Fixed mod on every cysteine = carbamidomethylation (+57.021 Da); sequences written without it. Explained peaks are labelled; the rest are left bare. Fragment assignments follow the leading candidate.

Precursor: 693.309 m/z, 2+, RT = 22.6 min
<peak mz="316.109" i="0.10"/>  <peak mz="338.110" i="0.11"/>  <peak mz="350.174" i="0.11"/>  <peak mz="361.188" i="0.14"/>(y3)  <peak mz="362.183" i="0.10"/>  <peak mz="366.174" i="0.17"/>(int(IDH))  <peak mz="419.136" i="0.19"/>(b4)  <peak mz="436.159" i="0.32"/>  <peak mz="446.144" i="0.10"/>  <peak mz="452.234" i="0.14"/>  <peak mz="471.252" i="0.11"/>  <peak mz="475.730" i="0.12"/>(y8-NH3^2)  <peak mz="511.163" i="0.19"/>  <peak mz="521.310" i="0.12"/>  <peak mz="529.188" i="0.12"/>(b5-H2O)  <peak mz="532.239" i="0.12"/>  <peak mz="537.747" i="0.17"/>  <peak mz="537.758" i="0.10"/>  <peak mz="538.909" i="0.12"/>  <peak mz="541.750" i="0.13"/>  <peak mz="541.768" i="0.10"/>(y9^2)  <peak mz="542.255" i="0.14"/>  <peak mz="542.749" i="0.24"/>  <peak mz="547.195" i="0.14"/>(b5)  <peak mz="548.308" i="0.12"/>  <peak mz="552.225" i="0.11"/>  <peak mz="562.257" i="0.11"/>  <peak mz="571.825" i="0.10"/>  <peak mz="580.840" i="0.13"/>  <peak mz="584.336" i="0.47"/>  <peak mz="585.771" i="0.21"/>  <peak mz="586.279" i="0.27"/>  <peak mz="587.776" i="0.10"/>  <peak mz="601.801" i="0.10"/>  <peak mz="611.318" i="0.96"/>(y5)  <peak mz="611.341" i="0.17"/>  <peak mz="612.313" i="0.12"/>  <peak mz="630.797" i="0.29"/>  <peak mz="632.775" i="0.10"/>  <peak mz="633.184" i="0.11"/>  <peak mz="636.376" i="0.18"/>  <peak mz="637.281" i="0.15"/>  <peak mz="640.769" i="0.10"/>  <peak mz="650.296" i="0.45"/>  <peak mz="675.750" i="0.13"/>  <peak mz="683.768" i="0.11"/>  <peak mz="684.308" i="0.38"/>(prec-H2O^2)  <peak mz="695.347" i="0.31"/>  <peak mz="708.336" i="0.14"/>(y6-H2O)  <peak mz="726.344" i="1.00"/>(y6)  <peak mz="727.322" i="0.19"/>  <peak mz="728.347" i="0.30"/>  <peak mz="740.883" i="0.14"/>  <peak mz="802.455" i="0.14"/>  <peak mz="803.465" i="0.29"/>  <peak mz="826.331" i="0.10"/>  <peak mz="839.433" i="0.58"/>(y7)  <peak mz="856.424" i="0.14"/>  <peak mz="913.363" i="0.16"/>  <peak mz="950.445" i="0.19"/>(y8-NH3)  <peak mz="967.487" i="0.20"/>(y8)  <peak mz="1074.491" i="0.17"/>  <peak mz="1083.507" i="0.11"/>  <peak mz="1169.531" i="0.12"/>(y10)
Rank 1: SESDQIDHLADR
Match confidence: secure, 99%
PTMs: none | Chemical formula: C55H88N18O24 | Calculated monoisotopic mass: 1384.6219 Da | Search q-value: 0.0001 | Precursor neutral mass: 1384.603 Da | Cleavage: one end was not made by the enzyme | Order not fixed by the main ion series: S1-E2, H8-L9, A10-R12

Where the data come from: Sample details: organism: Macaca fascicularis; material: sperm. enzyme=trypsin. Tandem mass spectra were obtained on timsTOF Pro.